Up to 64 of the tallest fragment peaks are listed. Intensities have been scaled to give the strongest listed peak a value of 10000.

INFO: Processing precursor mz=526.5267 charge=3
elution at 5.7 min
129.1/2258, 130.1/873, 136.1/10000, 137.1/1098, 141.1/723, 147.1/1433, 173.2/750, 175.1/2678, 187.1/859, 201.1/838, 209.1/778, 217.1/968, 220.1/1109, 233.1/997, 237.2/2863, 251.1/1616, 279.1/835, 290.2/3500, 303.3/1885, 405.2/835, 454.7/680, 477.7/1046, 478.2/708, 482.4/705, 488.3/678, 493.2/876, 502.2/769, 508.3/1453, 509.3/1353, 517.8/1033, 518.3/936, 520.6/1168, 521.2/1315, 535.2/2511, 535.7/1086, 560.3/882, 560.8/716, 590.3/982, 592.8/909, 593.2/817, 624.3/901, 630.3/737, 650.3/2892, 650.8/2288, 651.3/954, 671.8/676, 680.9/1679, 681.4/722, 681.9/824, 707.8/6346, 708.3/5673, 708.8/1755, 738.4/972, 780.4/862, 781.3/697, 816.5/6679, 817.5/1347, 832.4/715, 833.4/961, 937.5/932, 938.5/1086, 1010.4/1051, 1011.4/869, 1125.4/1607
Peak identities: 175.1 is y1+ +R; 290.2 is y2+ +D; 405.2 is y3+ +D; 477.7 is y7++; 535.2 is y8++ +D; 592.8 is y9++ +D; 650.3 is y10++ +D; 707.8 is y11++ +D; 279.1 is b2+ +YD; 624.3 is b5+ +DDD; 780.4 is b6+ +R; 502.2 is y4-H2O+; 251.1 is a2+; 136.1 is imm Y
ID: YDDDDRYDDDDR
Match probability: 99%
Other contenders: none
Mods: none
Formula: C62H84N18O31
Precursor error: +2.1 ppm
Explained intensity: 35%
Source protein: Periplasmic ligand-binding sensor protein (Nmar_0363, A9A475)
Neutral mass: 1576.558 Da
Residues whose order the peaks leave open: Y7-D9

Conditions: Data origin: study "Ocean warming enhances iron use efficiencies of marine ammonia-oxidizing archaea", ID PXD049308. The sample material stems from Nitrosopumilus maritimus SCM1. The sample: strain: SCM1; material: whole cells; medium: trace metal clean medium with 1 mM ammonia. Digestion protease: trypsin. Instrument of acquisition: Orbitrap Fusion. Fragment masses are of low resolution, good to about 0.5 m/z.